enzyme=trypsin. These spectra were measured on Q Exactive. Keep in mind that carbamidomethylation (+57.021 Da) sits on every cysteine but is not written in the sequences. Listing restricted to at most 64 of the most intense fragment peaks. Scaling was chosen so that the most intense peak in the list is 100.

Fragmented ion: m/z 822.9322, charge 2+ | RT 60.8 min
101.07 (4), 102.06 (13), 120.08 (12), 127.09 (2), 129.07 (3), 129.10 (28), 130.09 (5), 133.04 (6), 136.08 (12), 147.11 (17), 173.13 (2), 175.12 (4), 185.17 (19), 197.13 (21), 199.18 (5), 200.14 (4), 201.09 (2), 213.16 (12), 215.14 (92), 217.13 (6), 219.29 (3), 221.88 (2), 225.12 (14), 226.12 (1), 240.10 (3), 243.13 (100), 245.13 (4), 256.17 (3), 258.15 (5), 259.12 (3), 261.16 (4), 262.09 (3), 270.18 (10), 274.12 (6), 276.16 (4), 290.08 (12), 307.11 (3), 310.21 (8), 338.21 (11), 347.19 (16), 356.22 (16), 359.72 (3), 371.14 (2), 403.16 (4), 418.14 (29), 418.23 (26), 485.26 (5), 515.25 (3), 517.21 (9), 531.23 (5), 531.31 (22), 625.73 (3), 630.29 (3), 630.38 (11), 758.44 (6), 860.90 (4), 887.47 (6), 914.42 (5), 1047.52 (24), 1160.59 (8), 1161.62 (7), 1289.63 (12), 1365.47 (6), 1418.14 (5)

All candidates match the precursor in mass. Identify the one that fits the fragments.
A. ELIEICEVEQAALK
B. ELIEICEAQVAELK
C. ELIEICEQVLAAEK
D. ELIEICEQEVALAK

(C)

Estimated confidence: near certain
Peak assignments: y1 (147.11) | y2 (276.16) | y3 (347.19) | y4 (418.23) | y5 (531.31) | y6 (630.38) | y7 (758.44) | y8 (887.47) | y9 (1047.52) | y10 (1160.59) | y11 (1289.63) | b2 (243.13) | b3 (356.22) | b4 (485.26) | y1-H2O (129.10) | y1-NH3 (130.09) | y2-H2O (258.15) | b2-H2O (225.12) | b3-H2O (338.21) | a1 (102.06) | a2 (215.14) | int VL-CO (185.17) | int AE (201.09) | int VL (213.16) | int LAA (256.17) | int CE-CO (262.09) | int IC (274.12) | int CE (290.08) | int EIC (403.16) | int CEQ (418.14) | int CEQV (517.21) | immonium Q (101.07) | immonium C(cam) (133.04)